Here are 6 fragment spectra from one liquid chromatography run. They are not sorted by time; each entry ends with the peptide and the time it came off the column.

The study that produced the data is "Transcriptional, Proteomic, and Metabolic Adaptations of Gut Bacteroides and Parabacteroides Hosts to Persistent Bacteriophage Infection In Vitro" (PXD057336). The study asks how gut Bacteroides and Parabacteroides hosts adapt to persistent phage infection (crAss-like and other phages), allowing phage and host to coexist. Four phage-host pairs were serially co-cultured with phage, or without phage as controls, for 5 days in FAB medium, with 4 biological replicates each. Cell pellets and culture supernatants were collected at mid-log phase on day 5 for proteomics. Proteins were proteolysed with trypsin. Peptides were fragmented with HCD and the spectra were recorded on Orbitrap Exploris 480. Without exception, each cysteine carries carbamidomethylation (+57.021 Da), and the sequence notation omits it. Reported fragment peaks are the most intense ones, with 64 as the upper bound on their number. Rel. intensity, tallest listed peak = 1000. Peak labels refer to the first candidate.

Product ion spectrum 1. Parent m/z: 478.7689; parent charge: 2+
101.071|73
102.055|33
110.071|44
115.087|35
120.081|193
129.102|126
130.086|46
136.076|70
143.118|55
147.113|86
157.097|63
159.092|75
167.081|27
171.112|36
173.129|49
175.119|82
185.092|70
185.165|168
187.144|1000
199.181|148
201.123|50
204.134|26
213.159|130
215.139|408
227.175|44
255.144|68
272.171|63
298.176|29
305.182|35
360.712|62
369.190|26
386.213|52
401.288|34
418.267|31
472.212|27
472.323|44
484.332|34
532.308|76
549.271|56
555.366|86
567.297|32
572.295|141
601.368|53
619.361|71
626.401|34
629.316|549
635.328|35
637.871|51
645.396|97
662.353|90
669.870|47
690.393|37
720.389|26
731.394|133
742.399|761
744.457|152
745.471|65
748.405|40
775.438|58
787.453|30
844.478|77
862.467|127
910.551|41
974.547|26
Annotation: 175.119 is y1 +R, 272.171 is y2 +P, 386.213 is y3 +N, 572.295 is y4 +W, 629.316 is y5 +G, 742.399 is y6 +L, 215.139 is b2 +TL, 255.144 is y2-NH3, 369.190 is y3-NH3, 187.144 is a2, 143.118 is int(LG-CO), 171.112 is int(LG), 199.181 is int(LL-CO), 227.175 is int(LL), 159.092 is immonium W
Candidates, best first:
  TLLGWNPR	99%
Retention time: 66.3 min

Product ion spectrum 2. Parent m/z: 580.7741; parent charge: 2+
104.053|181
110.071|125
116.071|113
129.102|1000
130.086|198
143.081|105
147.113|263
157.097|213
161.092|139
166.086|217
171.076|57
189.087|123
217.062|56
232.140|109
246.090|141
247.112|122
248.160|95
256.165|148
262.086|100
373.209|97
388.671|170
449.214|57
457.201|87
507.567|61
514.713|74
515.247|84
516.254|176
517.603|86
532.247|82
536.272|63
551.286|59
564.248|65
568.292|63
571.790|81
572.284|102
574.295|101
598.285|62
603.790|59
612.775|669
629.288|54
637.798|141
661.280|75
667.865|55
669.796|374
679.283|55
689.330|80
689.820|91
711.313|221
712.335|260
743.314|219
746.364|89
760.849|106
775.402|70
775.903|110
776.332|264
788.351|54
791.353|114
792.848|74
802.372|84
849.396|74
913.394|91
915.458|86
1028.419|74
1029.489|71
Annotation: 147.113 is y1 +K, 373.209 is y3 +PE, 536.272 is y4 +Y, 802.372 is y6 +EH, 915.458 is y7 +I, 1029.489 is y8 +N, 515.247 is y8^2, 246.090 is b2 +MN, 129.102 is y1-H2O, 130.086 is y1-NH3, 104.053 is immonium M, 110.071 is immonium H
Candidates, best first:
  MNIEHYPEK	99%
Probable co-eluting peptide: GVVM[Oxidation]NPVDHPM[Oxidation]GGGEGR, 3+, precursor 580.93. Ions: 157.097 is b2, 232.140 is y2, 256.165 is b3, 532.247 is y6, 679.283 is y7, 776.332 is y8, 913.394 is y9, 1028.419 is y10
Retention time: 39.6 min

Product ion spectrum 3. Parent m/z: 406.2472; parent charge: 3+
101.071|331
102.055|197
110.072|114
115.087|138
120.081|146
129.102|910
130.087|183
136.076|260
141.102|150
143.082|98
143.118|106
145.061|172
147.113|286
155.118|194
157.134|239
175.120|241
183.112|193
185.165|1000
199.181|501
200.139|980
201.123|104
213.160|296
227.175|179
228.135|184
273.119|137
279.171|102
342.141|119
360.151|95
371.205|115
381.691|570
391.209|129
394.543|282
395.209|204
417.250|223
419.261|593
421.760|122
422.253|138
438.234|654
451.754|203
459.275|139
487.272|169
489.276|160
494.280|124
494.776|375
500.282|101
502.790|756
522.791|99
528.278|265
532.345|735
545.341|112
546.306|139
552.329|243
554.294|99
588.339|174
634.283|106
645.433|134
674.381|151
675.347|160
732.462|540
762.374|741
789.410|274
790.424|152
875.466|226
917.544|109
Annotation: 147.113 is y1 +K, 419.261 is y4 +GSK, 532.345 is y5 +I, 645.433 is y6 +I, 732.462 is y7 +S, 917.544 is y9 +GQ, 459.275 is y9^2, 502.790 is y10^2 +S, 552.329 is y11^2 +V, 213.160 is b2 +IV, 129.102 is y1-H2O, 130.087 is y1-NH3, 421.760 is y8-H2O^2, 422.253 is y8-NH3^2, 494.280 is y10-NH3^2, 554.294 is b6-H2O, 185.165 is a2, 273.119 is int(SGQ), 360.151 is int(SGQS), 101.071 is immonium Q
Candidates, best first:
  IVSGQSIIGSKK	99%
Retention time: 40.9 min

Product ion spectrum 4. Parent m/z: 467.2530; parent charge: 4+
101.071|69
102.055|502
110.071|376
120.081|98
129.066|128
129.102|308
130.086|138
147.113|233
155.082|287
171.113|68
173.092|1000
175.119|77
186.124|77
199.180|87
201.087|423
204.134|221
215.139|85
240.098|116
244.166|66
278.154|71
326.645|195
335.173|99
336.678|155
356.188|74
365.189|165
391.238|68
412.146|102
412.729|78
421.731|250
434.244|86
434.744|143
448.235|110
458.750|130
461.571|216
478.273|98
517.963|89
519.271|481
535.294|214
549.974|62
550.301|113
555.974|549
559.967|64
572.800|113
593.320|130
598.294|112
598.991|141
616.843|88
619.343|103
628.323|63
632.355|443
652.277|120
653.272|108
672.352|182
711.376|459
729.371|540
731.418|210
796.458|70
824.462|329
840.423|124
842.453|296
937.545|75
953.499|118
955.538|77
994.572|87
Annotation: 147.113 is y1 +K, 204.134 is y2 +G, 335.173 is y3 +M, 434.244 is y4 +V, 535.294 is y5 +T, 672.352 is y6 +H, 336.678 is y6^2, 729.371 is y7 +G, 365.189 is y7^2, 842.453 is y8 +I, 421.731 is y8^2, 955.538 is y9 +I, 478.273 is y9^2, 517.963 is y14^3, 555.974 is y15^3 +N, 598.991 is y16^3 +E, 201.087 is b2 +AE, 129.102 is y1-H2O, 130.086 is y1-NH3, 186.124 is y2-H2O, 356.188 is y7-H2O^2, 412.729 is y8-H2O^2, 173.092 is a2, 171.113 is int(IG), 215.139 is int(TL), 102.055 is immonium E, 110.071 is immonium H
Candidates, best first:
  AENERPTLIIGHTVMGK	99%
Probable co-eluting peptide: QQFEHVIALCR, 3+, precursor 467.57. Ions: 175.119 is y1, 448.235 is y3, 519.271 is y4, 632.355 is y5, 731.418 is y6
Retention time: 54.2 min

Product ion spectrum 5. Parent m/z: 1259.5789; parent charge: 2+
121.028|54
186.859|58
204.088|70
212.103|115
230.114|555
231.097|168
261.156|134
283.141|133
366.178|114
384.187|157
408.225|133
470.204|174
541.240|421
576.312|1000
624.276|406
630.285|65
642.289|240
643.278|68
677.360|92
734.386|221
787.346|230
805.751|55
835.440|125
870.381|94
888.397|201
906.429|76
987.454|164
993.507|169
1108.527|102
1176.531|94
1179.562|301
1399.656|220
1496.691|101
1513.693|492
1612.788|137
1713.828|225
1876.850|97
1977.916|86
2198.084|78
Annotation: 261.156 is y2 +NK, 408.225 is y3 +F, 576.312 is y5 +PA, 677.360 is y6 +T, 734.386 is y7 +G, 835.440 is y8 +T, 993.507 is y10 +SA, 1108.527 is y11 +D, 1179.562 is y12 +A, 1399.656 is y14 +GY, 1513.693 is y15 +N, 1713.828 is y17 +TV, 1876.850 is y18 +Y, 1977.916 is y19 +T, 470.204 is b4, 541.240 is b5 +A, 642.289 is b6 +T, 1176.531 is b11, 624.276 is b6-H2O, 787.346 is b7-H2O, 888.397 is b8-H2O, 987.454 is b9-H2O, 212.103 is int(PN), 230.114 is int(ATG), 283.141 is int(PNA), 384.187 is int(PNAT)
Candidates, best first:
  [Gln->pyro-Glu]-QFPNATYTVNGYADSATGTPAFNK	99%
Retention time: 100.1 min

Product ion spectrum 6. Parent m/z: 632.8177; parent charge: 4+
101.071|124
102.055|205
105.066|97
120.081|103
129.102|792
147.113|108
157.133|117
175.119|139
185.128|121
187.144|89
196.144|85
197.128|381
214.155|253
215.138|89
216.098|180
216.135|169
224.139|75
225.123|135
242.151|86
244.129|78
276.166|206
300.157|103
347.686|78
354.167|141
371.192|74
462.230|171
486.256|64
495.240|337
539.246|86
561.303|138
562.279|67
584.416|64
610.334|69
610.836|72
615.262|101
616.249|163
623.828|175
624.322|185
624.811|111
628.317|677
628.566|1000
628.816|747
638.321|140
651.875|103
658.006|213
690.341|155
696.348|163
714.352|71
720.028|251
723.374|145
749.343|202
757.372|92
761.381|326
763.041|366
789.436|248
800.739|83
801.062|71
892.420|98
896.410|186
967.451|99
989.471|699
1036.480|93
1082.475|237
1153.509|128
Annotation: 175.119 is y1 +R, 276.166 is y2 +T, 462.230 is y4 +GE, 561.303 is y5 +V, 690.341 is y6 +E, 761.381 is y7 +A, 892.420 is y8 +M, 989.471 is y9 +P, 495.240 is y9^2, 638.321 is y12^2 +ASK, 723.374 is y14^2 +GI, 658.006 is y18^3, 696.348 is y19^3 +D, 720.028 is y20^3 +A, 763.041 is y21^3 +E, 800.739 is y22^3 +L, 242.151 is b2 +QL, 371.192 is b3 +E, 224.139 is b2-H2O, 225.123 is b2-NH3, 354.167 is b3-NH3, 539.246 is b5-H2O, 101.071 is a1, 214.155 is a2, 628.317 is prec-H2O^4, 628.566 is prec-NH3^4, 216.135 is int(SK), 102.055 is immonium E, 628.816 is prec-NH3^4 isotope
Candidates, best first:
  QLEADNRQQGIASKPMAEVGETR	99%
Probable co-eluting peptide: IADAFSNDANTK, 2+, precursor 633.80. Ions: 147.113 is y1, 185.128 is b2, 300.157 is b3, 749.343 is y7, 896.410 is y8, 967.451 is y9, 1082.475 is y10, 1153.509 is y11
Retention time: 46.8 min